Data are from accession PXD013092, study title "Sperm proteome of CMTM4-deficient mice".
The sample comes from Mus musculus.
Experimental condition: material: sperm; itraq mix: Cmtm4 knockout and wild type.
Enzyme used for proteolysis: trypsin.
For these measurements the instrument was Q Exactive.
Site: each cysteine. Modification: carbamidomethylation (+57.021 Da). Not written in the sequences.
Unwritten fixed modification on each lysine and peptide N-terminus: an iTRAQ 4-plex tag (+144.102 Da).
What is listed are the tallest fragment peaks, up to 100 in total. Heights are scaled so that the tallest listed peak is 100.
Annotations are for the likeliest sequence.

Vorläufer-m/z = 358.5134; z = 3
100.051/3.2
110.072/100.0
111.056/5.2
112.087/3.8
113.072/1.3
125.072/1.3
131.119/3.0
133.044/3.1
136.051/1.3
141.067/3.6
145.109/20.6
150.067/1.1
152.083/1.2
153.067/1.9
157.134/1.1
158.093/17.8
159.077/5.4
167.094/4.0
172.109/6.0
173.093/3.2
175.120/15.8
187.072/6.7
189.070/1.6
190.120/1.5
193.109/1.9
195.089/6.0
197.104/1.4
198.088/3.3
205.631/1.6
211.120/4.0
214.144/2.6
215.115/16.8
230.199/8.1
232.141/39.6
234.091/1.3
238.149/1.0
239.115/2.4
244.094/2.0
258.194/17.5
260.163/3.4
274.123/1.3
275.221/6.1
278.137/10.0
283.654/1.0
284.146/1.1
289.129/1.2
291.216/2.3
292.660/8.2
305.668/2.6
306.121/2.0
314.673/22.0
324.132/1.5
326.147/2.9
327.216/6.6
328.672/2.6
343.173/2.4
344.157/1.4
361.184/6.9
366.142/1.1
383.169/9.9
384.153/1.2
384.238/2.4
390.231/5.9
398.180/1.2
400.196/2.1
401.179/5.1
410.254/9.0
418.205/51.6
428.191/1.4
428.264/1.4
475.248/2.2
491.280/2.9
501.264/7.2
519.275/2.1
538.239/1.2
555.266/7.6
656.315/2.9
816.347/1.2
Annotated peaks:
175.120 → y1 +R
232.141 → y2 +G
361.184 → y3 +E
418.205 → y4 +G
555.266 → y5 +H
278.137 → y5^2+
656.315 → y6 +T
816.347 → y7 +C
258.194 → b1 +L
519.275 → b3 +CT
328.672 → b4^2+ +H
158.093 → y1-NH3
215.115 → y2-NH3
343.173 → y3-H2O
344.157 → y3-NH3
400.196 → y4-H2O
401.179 → y4-NH3
538.239 → y5-NH3
501.264 → b3-H2O
230.199 → a1
390.231 → a2
491.280 → a3
159.077 → int GE-CO
167.094 → int HG-CO
187.072 → int GE
195.089 → int HG
211.120 → int TH-CO
239.115 → int TH
244.094 → int GEG
306.121 → int HGE-H2O
324.132 → int HGE
110.072 → imm(H)
112.087 → imm(R-NH3)
133.044 → imm(C(cam))
145.109 → intact tag
Candidate sequences:
1. LCTHGEGR, 99%
Molecular formula: C40[13C]3H72N15[15N]O14S | Theoretical neutral mass: 1072.5206 Da | Error: -2.0 ppm | Explained intensity: 74% | Bond coverage: 7 of 7 | Source protein: EF-hand domain-containing protein 1 (Efhc1, Q9D9T8) | Residues: 629-636 | Taxon: Mus musculus | Order taken from the database: none